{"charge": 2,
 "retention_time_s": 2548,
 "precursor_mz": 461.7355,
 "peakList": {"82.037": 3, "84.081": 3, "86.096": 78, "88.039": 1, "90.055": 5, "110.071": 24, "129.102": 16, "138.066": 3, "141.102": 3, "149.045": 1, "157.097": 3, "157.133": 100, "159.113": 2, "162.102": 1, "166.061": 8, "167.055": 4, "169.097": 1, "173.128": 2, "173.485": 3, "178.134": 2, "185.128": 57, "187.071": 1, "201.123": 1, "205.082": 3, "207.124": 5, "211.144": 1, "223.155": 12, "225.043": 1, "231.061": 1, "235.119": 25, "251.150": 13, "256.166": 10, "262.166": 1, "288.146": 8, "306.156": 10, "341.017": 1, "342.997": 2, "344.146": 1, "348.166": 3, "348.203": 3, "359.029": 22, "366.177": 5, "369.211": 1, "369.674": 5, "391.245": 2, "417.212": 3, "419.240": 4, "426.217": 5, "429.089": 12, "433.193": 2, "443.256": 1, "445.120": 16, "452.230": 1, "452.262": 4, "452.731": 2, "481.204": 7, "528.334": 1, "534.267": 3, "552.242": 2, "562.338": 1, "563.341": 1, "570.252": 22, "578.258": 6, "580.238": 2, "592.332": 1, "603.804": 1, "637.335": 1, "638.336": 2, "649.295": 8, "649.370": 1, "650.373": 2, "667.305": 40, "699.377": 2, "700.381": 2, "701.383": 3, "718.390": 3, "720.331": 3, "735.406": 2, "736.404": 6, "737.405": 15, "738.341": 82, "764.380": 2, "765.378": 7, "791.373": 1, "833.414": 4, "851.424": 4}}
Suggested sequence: ALAPHLDDA (prob. 99%)
Bonds covered: 7 of 8
Protein match: Dynein axonemal assembly factor 5 (DNAAF5, Q86Y56)
Protein positions: 159-167
Organism: Homo sapiens
Residues whose order the peaks leave open: L6-D7
Annotated peaks: 90.055 = y1 | 205.082 = y2 | 433.193 = y4 | 570.252 = y5 | 667.305 = y6 | 738.341 = y7 | 369.674 = y7++ | 851.424 = y8 | 426.217 = y8++ | 185.128 = b2 | 256.166 = b3 | 718.390 = b7 | 833.414 = b8 | 417.212 = b8++ | 187.071 = y2-H2O | 552.242 = y5-H2O | 649.295 = y6-H2O | 720.331 = y7-H2O | 700.381 = b7-H2O | 157.133 = a2 | 452.731 = p-H2O++ | 141.102 = int. AP-CO | 169.097 = int. AP | 207.124 = int. PH-CO | 223.155 = int. HL-CO | 231.061 = int. DD | 235.119 = int. PH | 251.150 = int. HL | 306.156 = int. APH | 344.146 = int. LDD | 348.203 = int. PHL | 366.177 = int. HLD | 419.240 = int. LAPH | 481.204 = int. HLDD | 578.258 = int. PHLDD | 86.096 = Imm-L/I | 88.039 = Imm-D | 110.071 = Imm-H

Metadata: organism=Homo sapiens. Conditions of this sample: run type: fraction series; strain: SK-N-MC expressing HLA-A*02:01; material: cells; health: Ewing sarcoma; treatment: interferon gamma; dose: 100 IU/mL; time: 24 h; extract: HLA class I peptides (bb7.2 immunoprecipitation); fraction: 9. Keep in mind that nobody digested this sample with a protease before measuring it. MS2 spectra: HCD, acquired on Orbitrap Fusion.